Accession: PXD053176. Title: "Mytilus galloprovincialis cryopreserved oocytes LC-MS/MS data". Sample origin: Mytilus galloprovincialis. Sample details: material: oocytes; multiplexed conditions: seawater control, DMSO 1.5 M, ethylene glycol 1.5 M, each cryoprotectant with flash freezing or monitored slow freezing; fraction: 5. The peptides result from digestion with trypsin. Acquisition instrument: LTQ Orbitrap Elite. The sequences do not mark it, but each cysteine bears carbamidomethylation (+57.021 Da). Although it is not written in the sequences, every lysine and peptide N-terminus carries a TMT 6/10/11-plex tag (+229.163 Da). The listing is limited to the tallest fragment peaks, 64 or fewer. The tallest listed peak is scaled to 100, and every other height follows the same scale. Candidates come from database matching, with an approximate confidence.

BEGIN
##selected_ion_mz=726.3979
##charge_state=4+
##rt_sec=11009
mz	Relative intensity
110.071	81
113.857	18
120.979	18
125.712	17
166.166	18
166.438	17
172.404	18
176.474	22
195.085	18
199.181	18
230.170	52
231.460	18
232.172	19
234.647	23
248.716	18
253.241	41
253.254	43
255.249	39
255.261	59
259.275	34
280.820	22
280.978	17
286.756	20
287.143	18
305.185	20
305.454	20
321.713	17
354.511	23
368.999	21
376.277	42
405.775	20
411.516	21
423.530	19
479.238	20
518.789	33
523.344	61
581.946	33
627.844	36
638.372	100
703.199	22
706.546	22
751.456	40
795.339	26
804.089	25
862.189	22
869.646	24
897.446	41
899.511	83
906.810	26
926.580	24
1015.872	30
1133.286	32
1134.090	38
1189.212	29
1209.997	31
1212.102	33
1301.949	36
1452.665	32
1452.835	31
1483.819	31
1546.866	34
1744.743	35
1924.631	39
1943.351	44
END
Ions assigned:
638.372	y3
899.511	b7
110.071	imm(H)
523.344	y2
230.170	tag ion
376.277	y1
751.456	y4
627.844	b10²⁺
518.789	b8²⁺
Best hit: VLSANNAHFAQVEGLLEEIDFK
Certainty: 0.90
Molecular formula: C126[13C]8H210N30[15N]2O39; Theoretical neutral mass: 2901.5642 Da; Cleavages seen: 7 of 21; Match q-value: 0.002; From protein: Hypoxia up-regulated protein 1 (MGAL_10B092176A, A0A8B6D4X4); Location: 310-331; Taxon: Mytilus galloprovincialis; Residues the ladder does not order: V1-A7, F9-A10, Q11-E18